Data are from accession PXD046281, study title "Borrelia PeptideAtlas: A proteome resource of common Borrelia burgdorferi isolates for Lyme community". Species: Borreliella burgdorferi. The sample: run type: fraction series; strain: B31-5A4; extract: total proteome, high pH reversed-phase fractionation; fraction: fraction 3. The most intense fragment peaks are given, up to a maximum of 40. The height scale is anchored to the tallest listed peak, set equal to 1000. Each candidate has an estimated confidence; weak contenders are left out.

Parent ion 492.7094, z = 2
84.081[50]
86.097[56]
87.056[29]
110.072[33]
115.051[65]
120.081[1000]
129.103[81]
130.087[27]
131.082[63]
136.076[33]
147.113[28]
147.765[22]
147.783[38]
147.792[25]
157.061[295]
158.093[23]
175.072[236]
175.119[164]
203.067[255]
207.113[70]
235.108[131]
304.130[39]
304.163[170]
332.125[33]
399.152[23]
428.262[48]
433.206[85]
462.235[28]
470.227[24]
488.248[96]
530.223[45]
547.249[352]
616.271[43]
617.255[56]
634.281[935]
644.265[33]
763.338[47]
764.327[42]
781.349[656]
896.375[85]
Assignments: nothing assigned
Best candidate: none found